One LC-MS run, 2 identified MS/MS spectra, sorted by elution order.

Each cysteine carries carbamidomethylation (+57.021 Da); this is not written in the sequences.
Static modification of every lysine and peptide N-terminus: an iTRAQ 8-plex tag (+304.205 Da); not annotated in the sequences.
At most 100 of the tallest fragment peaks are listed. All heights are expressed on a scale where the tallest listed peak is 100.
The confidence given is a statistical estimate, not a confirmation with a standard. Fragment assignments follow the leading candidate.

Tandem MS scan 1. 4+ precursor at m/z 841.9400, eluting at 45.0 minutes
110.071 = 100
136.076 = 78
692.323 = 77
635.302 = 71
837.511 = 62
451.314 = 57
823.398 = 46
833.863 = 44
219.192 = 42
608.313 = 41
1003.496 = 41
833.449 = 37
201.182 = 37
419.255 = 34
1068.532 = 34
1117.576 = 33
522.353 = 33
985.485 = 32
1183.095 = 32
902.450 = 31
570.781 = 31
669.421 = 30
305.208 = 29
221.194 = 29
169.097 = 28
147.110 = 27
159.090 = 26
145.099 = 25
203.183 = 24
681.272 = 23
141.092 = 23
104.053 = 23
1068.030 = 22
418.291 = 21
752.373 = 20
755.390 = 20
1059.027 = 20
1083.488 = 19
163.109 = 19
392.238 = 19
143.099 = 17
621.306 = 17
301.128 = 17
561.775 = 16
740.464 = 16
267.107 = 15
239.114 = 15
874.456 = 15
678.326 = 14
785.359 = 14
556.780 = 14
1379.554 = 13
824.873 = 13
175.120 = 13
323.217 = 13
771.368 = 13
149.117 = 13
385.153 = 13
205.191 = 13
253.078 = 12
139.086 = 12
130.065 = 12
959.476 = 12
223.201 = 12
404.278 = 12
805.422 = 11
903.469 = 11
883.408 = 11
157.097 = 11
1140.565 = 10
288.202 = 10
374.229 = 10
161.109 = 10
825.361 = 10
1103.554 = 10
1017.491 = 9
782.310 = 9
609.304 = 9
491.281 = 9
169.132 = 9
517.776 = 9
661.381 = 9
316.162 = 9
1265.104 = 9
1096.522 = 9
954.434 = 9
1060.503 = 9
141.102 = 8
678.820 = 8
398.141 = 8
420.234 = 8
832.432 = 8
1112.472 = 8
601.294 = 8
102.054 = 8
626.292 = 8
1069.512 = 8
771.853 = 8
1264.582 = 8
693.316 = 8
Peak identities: Imm-Y = 136.076; y5 = 837.511; y1 = 451.314; y5(2+) = 419.255; b18(2+) isotope = 1068.532; b19(2+) = 1117.576; y2 = 522.353; b20(2+) = 1183.095; y3 = 669.421; Imm-M = 104.053; b18(2+) = 1068.030; b5 = 752.373; b18-H2O(2+) = 1059.027; b8 = 1083.488; b1 = 392.238; y4 = 740.464; b6 = 883.408; b17(2+) = 1017.491; PAF internal = 316.162; b7 = 954.434; Imm-E = 102.054
Shortlist: {"SGSSEMAEPVAIRPTSETVMYPAFAK": "99%"}
PTMs: only the fixed ones | Chemical formula: C134[13C]14H238N36[15N]2O46S2 | Calculated monoisotopic mass: 3363.7304 Da

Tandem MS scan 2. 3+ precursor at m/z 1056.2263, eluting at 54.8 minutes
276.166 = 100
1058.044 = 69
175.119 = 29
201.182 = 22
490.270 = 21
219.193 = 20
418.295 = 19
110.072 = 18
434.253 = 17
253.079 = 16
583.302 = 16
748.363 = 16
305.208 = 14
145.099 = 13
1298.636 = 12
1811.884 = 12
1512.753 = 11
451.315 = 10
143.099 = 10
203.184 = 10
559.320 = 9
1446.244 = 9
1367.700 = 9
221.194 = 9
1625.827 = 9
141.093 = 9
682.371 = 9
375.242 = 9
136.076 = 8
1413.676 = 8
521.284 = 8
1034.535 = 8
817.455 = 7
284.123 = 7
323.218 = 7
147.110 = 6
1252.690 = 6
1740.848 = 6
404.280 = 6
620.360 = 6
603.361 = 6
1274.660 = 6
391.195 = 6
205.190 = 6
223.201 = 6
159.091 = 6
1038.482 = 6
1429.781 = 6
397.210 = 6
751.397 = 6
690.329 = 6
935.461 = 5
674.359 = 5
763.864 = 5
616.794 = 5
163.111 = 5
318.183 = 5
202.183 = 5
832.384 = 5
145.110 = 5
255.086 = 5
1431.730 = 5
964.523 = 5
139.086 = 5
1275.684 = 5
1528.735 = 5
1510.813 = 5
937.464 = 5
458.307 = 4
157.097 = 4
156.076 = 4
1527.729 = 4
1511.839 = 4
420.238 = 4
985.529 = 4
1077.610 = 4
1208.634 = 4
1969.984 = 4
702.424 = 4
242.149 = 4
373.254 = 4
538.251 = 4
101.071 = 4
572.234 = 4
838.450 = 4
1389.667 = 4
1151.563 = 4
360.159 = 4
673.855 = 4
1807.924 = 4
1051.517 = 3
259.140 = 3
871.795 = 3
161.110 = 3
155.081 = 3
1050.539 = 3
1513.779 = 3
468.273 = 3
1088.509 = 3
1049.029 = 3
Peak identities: y2 = 276.166; y1 = 175.119; Imm-H = 110.072; b1 = 434.253; b22(2+) = 1446.244; b2 = 521.284; b3 = 620.360; y3 = 391.195; Imm-W = 159.091; b4 = 751.397; b10(2+) = 690.329; b11(2+) = 763.864; b9(2+) = 616.794; y12-NH3 = 1510.813; b6 = 937.464; y20(2+) = 1208.634; Imm-Q = 101.071; y2-NH3 = 259.140; precursor-NH3(3+) = 1050.539
Shortlist: {"ESVMGEGTHFFIPWVQRPIIFDTR": "90%"}
PTMs: only the fixed ones | Chemical formula: C140[13C]7H220N37[15N]O38S | Calculated monoisotopic mass: 3165.6377 Da

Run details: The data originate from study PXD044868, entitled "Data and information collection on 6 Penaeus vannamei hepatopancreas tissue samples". Sample origin: Penaeus vannamei. The sample: material: hepatopancreas; treatment: white spot syndrome virus infection; time: 12 h post infection. Proteolytic enzyme: trypsin. Analysis was carried out on Q Exactive HF.